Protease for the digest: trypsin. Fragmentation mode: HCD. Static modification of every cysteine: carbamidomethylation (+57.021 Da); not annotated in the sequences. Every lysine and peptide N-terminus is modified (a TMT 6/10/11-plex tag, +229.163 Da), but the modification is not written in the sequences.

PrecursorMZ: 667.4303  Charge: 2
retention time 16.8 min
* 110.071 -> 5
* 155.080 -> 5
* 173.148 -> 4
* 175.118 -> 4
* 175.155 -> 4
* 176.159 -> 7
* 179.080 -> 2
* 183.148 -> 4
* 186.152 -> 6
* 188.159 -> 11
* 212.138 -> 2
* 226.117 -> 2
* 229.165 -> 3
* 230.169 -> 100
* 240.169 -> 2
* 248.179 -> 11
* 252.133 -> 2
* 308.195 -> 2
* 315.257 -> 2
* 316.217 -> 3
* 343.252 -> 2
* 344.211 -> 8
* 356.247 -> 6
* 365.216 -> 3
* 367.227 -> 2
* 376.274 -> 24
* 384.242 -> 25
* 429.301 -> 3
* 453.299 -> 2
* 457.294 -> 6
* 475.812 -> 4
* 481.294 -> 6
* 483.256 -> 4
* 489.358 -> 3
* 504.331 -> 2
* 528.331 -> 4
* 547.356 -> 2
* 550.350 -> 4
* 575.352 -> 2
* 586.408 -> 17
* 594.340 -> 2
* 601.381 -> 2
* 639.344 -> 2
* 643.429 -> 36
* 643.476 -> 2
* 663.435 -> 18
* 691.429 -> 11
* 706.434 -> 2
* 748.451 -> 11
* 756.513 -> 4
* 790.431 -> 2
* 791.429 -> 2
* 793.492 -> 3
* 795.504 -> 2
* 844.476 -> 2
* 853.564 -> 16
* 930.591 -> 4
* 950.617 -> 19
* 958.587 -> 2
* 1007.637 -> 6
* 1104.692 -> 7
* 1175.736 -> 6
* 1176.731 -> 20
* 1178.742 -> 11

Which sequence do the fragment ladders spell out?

A neutral mass of 1332.846 Da follows from the precursor at m/z 667.4303 with charge 2+.

y ladder as read from the C-terminus, with water plus a proton (19.018) as the base:
y1 376.274: +357.256 = K(+229.16)
y2 489.358: +113.084 = L/I
y3 586.408: +97.050 = P
y4 643.429: +57.021 = G
y5 756.513: +113.084 = L/I
y6 853.564: +97.051 = P
y7 950.617: +97.053 = P
y8 1007.637: +57.020 = G
From the last y ion to the intact peptide (MH+): 326.22 = P with the terminal +229.16

The b series is read from the N-terminus and starts from a proton (1.007):
b2 384.242: +383.235 = maybe G + P, after taking off the terminal +229.16; order not shown
b3 481.294: +97.052 = P
b5 691.429: +210.135 = maybe L/I + P; order not shown
b6 748.451: +57.022 = G
b8 958.587: +210.136 = maybe L/I + P; order not shown
From the end of the b ladder to the whole peptide (MH+, less water): 357.26 = K(+229.16)

The spectrum matches PGPPIGPIK, whose calculated mass is 1332.854 Da. Caveat: nothing in these steps tells L from I.

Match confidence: confident
Matched peaks: 230.169 -> intact tag, 643.429 -> y4, 384.242 -> b2, 376.274 -> y1, 950.617 -> y7, 663.435 -> a5, 586.408 -> y3, 853.564 -> y6, 748.451 -> b6, 691.429 -> b5, 481.294 -> b3, 356.247 -> a2, 1007.637 -> y8, 756.513 -> y5, 475.812 -> y7²⁺, 930.591 -> a8, 489.358 -> y2, 365.216 -> GPPI internal, 958.587 -> b8, 252.133 -> GPP internal, 308.195 -> PPI internal, 453.299 -> a3, 575.352 -> PPIGPI internal